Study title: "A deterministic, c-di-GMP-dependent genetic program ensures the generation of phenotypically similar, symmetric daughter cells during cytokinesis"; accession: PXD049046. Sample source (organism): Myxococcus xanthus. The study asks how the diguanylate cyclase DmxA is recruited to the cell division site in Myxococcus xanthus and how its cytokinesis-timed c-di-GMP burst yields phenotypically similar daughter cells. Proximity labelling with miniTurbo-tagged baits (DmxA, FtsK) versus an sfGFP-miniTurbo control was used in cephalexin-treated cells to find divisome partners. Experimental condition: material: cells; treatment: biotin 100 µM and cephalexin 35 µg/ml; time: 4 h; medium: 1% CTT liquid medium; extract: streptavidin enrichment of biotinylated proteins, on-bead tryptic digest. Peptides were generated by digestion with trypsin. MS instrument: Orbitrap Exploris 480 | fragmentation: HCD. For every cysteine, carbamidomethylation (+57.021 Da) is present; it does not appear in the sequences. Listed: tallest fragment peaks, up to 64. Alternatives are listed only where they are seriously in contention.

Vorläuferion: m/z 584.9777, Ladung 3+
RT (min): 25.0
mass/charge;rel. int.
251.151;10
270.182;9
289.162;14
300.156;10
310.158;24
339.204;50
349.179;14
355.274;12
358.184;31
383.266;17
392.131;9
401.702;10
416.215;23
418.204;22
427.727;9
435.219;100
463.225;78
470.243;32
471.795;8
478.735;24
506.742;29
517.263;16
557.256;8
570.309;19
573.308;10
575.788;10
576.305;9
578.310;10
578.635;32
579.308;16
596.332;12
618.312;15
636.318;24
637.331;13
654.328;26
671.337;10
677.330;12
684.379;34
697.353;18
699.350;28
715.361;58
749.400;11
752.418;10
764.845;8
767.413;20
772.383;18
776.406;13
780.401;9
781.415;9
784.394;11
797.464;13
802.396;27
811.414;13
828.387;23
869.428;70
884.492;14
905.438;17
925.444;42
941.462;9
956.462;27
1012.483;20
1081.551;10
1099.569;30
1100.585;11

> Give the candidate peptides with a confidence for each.
KAWLQGLSPK[+226.0776]ENR (90%)

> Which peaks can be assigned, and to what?
289.162: y2; 418.204: y3; 435.219: y5^2; 478.735: y6^2; 579.308: prec-17^3; 684.379: b6; 772.383: y4; 797.464: b7; 869.428: y5; 884.492: b8; 956.462: y6